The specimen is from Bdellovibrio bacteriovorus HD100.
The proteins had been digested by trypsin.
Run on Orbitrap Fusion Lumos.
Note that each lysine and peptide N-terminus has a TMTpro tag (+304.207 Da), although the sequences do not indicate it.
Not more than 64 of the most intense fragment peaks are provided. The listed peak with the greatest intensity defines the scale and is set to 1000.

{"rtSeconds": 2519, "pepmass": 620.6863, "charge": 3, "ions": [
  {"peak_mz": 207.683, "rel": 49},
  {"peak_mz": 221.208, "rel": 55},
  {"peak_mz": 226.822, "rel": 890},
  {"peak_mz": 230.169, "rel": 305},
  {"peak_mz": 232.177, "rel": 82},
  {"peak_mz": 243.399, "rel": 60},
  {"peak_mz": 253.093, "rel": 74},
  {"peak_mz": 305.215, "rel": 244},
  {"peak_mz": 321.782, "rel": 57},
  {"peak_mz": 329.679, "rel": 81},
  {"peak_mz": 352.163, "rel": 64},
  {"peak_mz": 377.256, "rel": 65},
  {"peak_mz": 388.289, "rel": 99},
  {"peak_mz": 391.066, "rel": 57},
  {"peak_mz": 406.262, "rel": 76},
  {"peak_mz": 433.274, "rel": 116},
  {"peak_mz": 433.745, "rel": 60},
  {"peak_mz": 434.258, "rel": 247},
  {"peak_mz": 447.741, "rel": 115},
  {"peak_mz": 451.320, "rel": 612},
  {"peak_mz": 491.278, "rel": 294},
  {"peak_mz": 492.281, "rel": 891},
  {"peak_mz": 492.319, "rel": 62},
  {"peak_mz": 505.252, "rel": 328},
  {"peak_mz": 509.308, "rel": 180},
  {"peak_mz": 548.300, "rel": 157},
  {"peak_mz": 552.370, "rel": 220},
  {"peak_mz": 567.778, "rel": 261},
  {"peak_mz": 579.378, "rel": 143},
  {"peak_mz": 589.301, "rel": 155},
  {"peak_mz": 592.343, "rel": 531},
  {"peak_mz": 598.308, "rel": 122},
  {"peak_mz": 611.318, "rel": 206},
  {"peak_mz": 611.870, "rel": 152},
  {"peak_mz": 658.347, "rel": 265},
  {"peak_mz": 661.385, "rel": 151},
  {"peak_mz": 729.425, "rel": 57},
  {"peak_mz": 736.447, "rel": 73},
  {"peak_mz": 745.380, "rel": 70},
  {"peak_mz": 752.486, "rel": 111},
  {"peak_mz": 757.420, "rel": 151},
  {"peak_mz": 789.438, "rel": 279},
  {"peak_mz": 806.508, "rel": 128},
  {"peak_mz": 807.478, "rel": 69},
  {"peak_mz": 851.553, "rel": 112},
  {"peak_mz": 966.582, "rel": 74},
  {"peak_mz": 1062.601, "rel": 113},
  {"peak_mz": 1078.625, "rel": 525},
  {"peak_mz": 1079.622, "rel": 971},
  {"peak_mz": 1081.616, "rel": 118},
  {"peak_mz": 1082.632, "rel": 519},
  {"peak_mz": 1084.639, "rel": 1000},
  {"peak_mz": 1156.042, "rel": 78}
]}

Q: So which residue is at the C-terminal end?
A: Lysine (K).

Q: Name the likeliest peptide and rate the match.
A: ESHVHDVSITK (99%)

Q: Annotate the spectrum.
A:
  451.320 y_1
  552.370 y_2
  752.486 y_4
  851.553 y_5
  966.582 y_6
  434.258 b_1
  658.347 b_3
  329.679 b_3^2+
  757.420 b_4
  447.741 b_5^2+
  505.252 b_6^2+
  598.308 b_8^2+
  661.385 y_9-18^2+
  589.301 b_8-18^2+
  406.262 a_1
  729.425 a_4
  352.163 int(VHD)
  305.215 whole tag

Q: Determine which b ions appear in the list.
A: b1, b3, b4, b5, b6 and b8.